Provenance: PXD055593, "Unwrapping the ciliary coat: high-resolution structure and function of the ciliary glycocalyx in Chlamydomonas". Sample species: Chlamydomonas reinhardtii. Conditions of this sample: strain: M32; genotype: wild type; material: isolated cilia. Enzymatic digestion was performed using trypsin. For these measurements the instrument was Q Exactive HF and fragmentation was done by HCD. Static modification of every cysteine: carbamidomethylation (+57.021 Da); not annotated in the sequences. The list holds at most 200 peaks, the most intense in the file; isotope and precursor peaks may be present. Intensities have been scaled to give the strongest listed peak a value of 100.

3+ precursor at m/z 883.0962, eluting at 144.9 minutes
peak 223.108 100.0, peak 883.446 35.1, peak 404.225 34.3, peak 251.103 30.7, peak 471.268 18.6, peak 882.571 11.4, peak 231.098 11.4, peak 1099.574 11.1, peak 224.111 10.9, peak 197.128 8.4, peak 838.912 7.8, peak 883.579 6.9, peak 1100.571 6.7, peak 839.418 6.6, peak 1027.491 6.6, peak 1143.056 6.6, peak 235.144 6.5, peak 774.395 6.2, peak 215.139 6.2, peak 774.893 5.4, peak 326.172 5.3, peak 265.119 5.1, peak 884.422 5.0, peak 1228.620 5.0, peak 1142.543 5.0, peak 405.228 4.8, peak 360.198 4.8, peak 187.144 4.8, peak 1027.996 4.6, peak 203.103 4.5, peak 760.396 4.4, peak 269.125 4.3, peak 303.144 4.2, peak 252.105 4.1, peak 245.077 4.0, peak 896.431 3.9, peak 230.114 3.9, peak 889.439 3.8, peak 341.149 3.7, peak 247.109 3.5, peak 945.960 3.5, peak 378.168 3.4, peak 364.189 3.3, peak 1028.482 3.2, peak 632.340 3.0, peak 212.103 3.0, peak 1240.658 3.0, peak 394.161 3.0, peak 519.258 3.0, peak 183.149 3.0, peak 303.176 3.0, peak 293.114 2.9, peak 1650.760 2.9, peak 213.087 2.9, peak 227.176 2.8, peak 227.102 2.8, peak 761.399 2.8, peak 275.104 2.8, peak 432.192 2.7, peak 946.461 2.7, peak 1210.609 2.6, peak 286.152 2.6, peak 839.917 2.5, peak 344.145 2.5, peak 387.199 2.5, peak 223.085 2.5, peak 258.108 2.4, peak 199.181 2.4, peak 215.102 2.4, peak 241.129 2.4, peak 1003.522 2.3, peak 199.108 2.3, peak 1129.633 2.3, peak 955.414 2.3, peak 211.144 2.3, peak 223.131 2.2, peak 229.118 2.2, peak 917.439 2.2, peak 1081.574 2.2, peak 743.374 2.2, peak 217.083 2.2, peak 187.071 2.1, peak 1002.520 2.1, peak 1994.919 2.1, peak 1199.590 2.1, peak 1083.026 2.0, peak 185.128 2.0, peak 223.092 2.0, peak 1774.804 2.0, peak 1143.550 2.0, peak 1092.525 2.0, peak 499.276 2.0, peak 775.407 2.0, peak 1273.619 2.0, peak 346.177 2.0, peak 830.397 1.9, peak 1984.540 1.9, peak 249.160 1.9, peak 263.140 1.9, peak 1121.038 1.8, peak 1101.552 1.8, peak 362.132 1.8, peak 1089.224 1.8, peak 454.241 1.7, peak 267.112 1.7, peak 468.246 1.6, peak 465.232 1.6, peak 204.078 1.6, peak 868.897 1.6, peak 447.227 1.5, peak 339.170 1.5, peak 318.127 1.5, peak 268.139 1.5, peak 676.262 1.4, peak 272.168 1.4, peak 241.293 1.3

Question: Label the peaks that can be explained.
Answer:
mz,ion
303.176,y2
404.225,y3
519.258,y4
632.340,y5
760.396,y6
889.439,y7
1002.520,y8
1099.574,y9
1228.620,y10
774.395,y12^2
838.912,y13^2
896.431,y14^2
945.960,y15^2
1027.491,y16^2
1142.543,y18^2
251.103,b2
364.189,b3
465.232,b4
286.152,y2-NH3
387.199,y3-NH3
743.374,y6-NH3
1081.574,y9-H2O
1210.609,y10-H2O
830.397,y13-NH3^2
1774.804,y14-NH3
1083.026,y17-H2O^2
346.177,b3-H2O
447.227,b4-H2O
223.108,a2
183.149,PL-CO internal
187.144,LT-CO internal
197.128,LT-H2O internal
199.108,EP-CO internal
203.103,TE-CO internal
211.144,PL internal
212.103,TQ-H2O internal
213.087,TE-H2O internal
215.102,VD internal
215.139,LT internal
217.083,DT internal
227.102,EP internal
229.118,LD internal
230.114,TQ internal
231.098,TE internal
235.144,YV-CO internal
245.077,DE internal
258.108,EQ internal
263.140,YV internal
265.119,EY-CO internal
275.104,EY-H2O internal
293.114,EY internal
344.145,VDE internal
378.168,YVD internal
394.161,TEY internal
468.246,PLEQ internal
224.111,a2 iso1
252.105,b2 iso1
405.228,y3 iso1
761.399,y6 iso1
774.893,y12^2 iso1
839.418,y13^2 iso1
839.917,y13^2 iso2
946.461,y15^2 iso1
1003.522,y8 iso1
1027.996,y16^2 iso1
1100.571,y9 iso1

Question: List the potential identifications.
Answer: SYLTEYVDEYREPLEQLDTQR
Certainty: almost certain

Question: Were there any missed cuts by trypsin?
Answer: 1, namely after R11.

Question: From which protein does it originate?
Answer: Uncharacterized protein (CHLRE_11g467582v5, A0A2K3D7C7), residues 135 to 155.